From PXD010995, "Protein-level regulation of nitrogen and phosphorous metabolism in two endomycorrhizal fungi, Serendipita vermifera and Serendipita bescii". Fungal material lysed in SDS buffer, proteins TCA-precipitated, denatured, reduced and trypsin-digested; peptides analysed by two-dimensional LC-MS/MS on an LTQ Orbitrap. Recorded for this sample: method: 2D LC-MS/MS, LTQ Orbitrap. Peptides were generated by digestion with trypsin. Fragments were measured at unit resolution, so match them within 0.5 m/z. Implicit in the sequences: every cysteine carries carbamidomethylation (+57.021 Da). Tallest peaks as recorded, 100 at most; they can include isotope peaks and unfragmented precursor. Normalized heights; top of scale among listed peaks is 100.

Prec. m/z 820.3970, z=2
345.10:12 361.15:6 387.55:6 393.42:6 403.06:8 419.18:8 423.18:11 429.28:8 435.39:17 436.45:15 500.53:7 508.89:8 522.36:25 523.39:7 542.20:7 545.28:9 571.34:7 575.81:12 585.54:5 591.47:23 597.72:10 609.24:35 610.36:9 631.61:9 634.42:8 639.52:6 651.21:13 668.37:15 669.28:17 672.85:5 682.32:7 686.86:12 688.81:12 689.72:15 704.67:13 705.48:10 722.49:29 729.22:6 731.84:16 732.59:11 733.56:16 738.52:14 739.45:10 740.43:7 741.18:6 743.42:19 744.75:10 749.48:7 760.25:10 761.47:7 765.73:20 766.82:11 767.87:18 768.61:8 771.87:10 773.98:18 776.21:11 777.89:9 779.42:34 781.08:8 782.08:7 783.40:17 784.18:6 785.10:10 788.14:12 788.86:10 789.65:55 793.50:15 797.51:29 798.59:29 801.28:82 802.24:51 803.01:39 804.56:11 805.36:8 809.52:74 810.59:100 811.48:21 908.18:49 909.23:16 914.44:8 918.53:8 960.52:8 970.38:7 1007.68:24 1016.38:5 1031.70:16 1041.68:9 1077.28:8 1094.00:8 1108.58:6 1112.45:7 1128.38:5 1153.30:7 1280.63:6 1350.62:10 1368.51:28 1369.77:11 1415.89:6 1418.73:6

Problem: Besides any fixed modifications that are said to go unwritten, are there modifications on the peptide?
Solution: None to report.

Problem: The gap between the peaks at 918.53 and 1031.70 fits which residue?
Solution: With a residue mass of 113.08, leucine or isoleucine (L/I) matches the gap of 113.17.

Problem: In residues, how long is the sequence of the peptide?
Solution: Residues: 15.

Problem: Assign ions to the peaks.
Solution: 419.18 is a4, 429.28 is b4-H2O, 435.39 is y3, 522.36 is y4, 523.39 is y4 isotope, 545.28 is b5-NH3, 591.47 is y5-H2O, 609.24 is y5, 610.36 is y5 isotope, 722.49 is y6, 809.52 is y7, 908.18 is y8, 909.23 is y8 isotope, 918.53 is b9, 1007.68 is y9, 1031.70 is b10, 1350.62 is b13-H2O, 1368.51 is b13

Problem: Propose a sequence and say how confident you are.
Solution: GQCTDAVVSISSYPR (confidence 0.99)

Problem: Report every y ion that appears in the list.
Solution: y3, y4, y5, y6, y7, y8 and y9.

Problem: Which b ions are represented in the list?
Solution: b9, b10 and b13.

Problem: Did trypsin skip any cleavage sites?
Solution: None present.